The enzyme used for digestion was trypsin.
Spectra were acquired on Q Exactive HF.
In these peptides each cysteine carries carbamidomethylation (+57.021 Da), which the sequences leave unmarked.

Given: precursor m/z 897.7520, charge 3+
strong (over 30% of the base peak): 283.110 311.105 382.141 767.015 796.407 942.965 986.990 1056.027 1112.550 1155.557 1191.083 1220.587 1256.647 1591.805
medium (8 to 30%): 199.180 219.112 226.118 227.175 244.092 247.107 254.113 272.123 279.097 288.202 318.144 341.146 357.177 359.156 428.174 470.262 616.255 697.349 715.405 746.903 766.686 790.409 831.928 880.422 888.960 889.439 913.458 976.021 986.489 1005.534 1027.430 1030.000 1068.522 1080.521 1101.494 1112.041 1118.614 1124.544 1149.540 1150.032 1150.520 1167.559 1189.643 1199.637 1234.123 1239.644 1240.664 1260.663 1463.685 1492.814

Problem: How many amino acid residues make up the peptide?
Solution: 23 residues long.

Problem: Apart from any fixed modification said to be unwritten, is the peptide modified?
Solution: Modified: yes (oxidation on M1).

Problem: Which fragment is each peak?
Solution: 715.405 (y6), 1256.647 (y11), 697.349 (y12^2 +H), 1591.805 (y14 +PT), 796.407 (y14^2), 831.928 (y15^2 +A), 913.458 (y16^2 +Y), 986.990 (y17^2 +F), 1068.522 (y18^2 +Y), 1112.041 (y19^2 +S), 1155.557 (y20^2 +S), 1191.083 (y21^2 +A), 311.105 (b2 +M[Oxidation]Y), 382.141 (b3 +A), 247.107 (b2-64), 318.144 (b3-64), 283.110 (a2), 357.177 (int QVE), 470.262 (int QVEL), 1112.550 (y19^2+i)

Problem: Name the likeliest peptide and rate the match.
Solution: M[Oxidation]YASSYFYAPTHPTVEDQVELAR
P(correct): 0.99

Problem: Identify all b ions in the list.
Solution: b2 and b3.